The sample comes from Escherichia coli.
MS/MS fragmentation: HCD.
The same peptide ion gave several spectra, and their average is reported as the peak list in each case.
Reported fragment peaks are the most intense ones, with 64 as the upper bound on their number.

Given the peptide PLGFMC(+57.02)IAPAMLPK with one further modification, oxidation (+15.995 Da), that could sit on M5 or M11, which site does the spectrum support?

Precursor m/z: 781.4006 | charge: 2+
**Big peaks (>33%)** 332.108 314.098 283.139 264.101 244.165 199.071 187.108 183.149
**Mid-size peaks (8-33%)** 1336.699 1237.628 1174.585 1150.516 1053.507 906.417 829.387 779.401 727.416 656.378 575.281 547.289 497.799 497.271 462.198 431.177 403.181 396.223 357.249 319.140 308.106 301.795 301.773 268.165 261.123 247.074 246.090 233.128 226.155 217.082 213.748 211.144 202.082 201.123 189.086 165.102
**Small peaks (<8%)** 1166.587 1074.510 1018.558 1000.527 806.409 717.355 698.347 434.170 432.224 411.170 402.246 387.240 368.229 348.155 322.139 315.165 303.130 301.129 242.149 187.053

Judged by y(6) at 656.378, y(7) at 727.416 and b(8) at 906.417, the fit is to M5 and not to M11. The residue carrying it is M5: PLGFM(+15.99)C(+57.02)IAPAMLPK.

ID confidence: 99%
Peaks accounted for:
a(2) 183.149
b(2) 211.144
y(2)-H2O 226.155
y(2) 244.165
b(3) 268.165
y(3) 357.249
y(6) 656.378
y(7) 727.416
b(8) 906.417
y(9) 1000.527
b(10) 1074.510